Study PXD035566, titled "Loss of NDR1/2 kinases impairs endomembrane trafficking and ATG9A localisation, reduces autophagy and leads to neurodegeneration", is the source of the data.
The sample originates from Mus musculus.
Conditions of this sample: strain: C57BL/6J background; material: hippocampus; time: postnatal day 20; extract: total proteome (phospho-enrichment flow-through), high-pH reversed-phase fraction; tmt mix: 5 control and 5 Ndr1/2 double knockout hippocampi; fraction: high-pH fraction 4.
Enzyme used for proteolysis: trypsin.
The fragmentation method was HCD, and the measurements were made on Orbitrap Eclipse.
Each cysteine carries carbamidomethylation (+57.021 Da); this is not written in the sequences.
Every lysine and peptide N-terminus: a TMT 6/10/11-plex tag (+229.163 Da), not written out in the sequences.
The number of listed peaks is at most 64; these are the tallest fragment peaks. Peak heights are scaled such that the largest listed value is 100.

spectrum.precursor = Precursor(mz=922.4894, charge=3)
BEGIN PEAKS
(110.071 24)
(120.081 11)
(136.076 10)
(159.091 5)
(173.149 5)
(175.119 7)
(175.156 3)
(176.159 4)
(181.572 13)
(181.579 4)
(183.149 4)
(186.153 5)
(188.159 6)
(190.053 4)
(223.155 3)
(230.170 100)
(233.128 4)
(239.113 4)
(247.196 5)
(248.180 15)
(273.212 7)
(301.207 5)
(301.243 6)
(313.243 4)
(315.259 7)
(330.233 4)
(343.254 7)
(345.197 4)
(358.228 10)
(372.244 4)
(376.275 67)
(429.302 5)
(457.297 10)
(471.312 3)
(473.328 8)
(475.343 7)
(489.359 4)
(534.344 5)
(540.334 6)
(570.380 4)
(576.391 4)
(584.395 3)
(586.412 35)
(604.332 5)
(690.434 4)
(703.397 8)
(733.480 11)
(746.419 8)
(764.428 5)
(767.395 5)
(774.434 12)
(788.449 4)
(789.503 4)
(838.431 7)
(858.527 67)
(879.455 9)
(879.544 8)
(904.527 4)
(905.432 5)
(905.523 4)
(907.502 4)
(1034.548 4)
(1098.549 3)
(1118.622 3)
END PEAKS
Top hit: QVM[Oxidation]YAPYPTTHIDVDVNTVK
Estimated probability: 0.99
Molecular formula: C119[13C]8H199N27[15N]2O37S
Calculated mass: 2764.4511 Da
Precursor error: -1.7 ppm
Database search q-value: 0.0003
From protein: Guanine nucleotide exchange factor C9orf72 homolog (C9orf72, Q6DFW0)
Protein positions: 297-316
Precursor neutral mass: 2764.446 Da
Fragment matches: H immonium at 110.071, Y immonium at 136.076, cleaved tag at 230.170, a1 at 330.233, b1 at 358.228, y1 at 376.275, a2 at 429.302, b2 at 457.297, y2 at 475.343, b3-CH4SO at 540.334, y3 at 576.391, b3 at 604.332, y4 at 690.434, b4-CH4SO at 703.397, b4 at 767.395, b5-CH4SO at 774.434, y5 at 789.503, b5 at 838.431, y6 at 904.527, b7-CH4SO at 1034.548, b7 at 1098.549, y8 at 1118.622